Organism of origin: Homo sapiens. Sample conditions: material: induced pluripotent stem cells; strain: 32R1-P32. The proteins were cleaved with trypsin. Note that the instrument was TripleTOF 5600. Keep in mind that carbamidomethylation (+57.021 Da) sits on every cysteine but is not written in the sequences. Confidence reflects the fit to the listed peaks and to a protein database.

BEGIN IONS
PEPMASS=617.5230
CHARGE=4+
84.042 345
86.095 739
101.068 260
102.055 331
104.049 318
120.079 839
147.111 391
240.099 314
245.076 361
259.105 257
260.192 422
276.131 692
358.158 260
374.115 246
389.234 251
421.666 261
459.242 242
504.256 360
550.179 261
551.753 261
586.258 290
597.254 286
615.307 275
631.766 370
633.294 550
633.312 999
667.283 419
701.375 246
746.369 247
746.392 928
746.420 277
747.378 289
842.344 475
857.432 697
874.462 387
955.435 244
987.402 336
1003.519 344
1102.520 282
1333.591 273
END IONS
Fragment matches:
y1+: 147.111
y2+: 260.192
y3+: 389.234
y5+: 633.312
y6+: 746.392
y7+: 874.462
b2+: 276.131
b7+: 842.344
b8+: 955.435
b9++: 551.753
b10++: 631.766
b11++: 667.283
y5-H2O+: 615.307
y7-NH3+: 857.432
b2-NH3+: 259.105
int(ED): 245.076
int(IED): 358.158
immonium L/I: 86.095
immonium E: 102.055
immonium F: 120.079
Assignment: FQQDDAHIFCAMEQIEDEIK
Match confidence: 0.99
Molecular formula: C106H159N27O37S2; Calculated mass: 2466.0832 Da; Mass error: -8.2 ppm; Matched intensity: 61%; Backbone bonds with an ion: 12 of 19; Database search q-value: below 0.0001; Protein: Threonine--tRNA ligase 1, cytoplasmic (TARS1, P26639); Residues the ladder does not order: F1-Q2, Q3-H7, M12-E13, E16-D17